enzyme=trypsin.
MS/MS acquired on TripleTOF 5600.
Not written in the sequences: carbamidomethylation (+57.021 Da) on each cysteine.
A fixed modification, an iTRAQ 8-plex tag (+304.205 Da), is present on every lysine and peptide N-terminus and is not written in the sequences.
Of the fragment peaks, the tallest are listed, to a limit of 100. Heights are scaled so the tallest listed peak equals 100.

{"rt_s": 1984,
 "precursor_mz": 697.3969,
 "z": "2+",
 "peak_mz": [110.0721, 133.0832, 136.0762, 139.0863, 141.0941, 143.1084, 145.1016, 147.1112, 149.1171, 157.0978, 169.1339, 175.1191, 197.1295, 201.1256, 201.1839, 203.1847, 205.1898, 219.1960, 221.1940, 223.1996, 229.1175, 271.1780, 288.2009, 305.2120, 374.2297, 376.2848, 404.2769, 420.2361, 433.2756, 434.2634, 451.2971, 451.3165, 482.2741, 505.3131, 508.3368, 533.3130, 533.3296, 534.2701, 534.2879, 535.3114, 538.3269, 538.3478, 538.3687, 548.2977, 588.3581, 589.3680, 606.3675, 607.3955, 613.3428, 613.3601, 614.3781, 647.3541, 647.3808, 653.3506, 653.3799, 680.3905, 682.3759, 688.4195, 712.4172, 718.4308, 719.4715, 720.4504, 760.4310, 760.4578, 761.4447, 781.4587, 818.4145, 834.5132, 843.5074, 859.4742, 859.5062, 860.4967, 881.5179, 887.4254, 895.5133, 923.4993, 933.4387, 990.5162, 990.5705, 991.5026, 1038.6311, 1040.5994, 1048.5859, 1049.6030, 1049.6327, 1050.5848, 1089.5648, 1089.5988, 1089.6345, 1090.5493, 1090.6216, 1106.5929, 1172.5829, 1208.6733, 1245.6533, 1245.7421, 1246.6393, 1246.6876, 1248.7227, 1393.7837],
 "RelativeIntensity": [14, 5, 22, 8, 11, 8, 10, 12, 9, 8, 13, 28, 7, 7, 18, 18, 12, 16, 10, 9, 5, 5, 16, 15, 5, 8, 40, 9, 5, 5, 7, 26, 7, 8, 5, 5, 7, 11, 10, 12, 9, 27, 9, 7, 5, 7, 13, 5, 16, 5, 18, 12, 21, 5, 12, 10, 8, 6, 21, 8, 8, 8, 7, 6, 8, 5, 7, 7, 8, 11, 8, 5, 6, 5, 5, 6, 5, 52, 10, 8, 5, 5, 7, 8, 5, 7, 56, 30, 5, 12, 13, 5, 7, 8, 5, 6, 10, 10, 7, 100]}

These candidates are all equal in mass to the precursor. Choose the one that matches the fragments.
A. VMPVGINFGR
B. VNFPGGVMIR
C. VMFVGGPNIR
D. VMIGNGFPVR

VMFVGGPNIR, labeled C.

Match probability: 0.99
Interpreted peaks:
- 1393.7837: precursor
- 1089.5648: b8-NH3
- 990.5162: y9
- 404.2769: b1
- 175.1191: y1
- 712.4172: y7
- 288.2009: y2
- 613.3428: y6
- 305.2120: intact tag
- 535.3114: b2
- 859.4742: y8
- 376.2848: a1
- 482.2741: y4-NH3
- 781.4587: b4
- 271.1780: y2-NH3
- 1106.5929: b8
- 895.5133: b6